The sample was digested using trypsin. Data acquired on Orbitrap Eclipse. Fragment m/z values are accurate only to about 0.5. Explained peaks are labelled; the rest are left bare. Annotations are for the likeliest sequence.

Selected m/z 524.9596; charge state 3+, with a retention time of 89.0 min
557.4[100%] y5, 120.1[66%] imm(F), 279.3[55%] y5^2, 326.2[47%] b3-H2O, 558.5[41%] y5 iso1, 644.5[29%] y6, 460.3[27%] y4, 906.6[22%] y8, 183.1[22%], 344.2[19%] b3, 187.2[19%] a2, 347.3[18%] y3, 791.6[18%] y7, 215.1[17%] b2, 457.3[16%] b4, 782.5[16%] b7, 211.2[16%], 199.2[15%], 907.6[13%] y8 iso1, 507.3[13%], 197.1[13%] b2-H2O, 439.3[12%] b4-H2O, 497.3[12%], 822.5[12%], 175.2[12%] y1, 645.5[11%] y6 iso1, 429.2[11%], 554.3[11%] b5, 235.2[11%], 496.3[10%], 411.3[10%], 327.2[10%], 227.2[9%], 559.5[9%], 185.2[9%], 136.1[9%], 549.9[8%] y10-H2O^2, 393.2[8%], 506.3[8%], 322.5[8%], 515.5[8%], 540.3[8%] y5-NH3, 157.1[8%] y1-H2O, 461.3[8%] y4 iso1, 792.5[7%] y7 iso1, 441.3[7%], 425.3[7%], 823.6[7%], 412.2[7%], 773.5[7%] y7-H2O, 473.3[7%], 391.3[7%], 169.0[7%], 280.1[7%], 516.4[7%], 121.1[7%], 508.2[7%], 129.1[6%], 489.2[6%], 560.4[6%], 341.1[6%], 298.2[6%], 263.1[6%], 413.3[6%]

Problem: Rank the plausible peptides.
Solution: LTELPIDFSPLATR [near certain, 99%]

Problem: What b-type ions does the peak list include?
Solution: b2, b3, b4, b5 and b7.

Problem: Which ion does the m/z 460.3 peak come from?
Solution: Ion y4 is the peak at m/z 460.3: the last 4 residues (LATR), charge 1+.

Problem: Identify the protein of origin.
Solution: Transmembrane protein (TGME49_285210, S8GQS8), residues 432 to 445.

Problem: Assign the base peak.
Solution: The ion y5 gives the peak at m/z 557.4; it corresponds to the last 5 residues (PLATR), charge 1+.